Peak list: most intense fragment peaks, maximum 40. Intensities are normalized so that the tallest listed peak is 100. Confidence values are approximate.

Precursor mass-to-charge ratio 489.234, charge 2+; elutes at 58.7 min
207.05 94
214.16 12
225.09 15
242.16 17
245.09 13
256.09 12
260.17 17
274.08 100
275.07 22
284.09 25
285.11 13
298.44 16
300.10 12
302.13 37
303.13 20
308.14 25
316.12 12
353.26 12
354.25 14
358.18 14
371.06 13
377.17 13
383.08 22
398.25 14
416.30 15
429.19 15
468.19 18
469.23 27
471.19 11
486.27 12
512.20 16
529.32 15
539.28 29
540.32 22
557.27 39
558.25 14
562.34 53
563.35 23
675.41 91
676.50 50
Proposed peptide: QLEDALTGM
Certainty: 0.99
Formula: C40H68N10O16S
Calculated monoisotopic mass: 976.4535 Da
Explained intensity: 34%
Bond coverage: 6 of 8
Neutral mass: 976.453 Da
Termini: one end was not made by the enzyme
Residues the ladder does not order: Q1-L2, G8-M9
Annotation:
207.05 94 y2
214.16 12 a2
225.09 15 b2-NH3
242.16 17 b2
245.09 13 none
256.09 12 none
260.17 17 none
274.08 100 none
275.07 22 none
284.09 25 none
285.11 13 none
298.44 16 none
300.10 12 none
302.13 37 none
303.13 20 none
308.14 25 y3
316.12 12 none
353.26 12 b3-H2O
354.25 14 b3-NH3
358.18 14 none
371.06 13 b3
377.17 13 none
383.08 22 none
398.25 14 none
416.30 15 none
429.19 15 none
468.19 18 b4-H2O
469.23 27 b4-NH3
471.19 11 none
486.27 12 b4
512.20 16 none
529.32 15 none
539.28 29 b5-H2O
540.32 22 none
557.27 39 b5
558.25 14 b5 M+1
562.34 53 none
563.35 23 none
675.41 91 none
676.50 50 none

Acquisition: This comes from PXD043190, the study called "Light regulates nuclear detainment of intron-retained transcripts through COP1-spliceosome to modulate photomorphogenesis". Sample organism: Arabidopsis thaliana. Sample conditions: genotype: DCS6 overexpression (YFP tag); treatment: immunoprecipitation bait DCS6 (YFP tag). Proteins were cut into peptides with trypsin. The peptide ions were fragmented by HCD; the mass spectrometer was Orbitrap Fusion. Fragment tolerance: 0.5 m/z.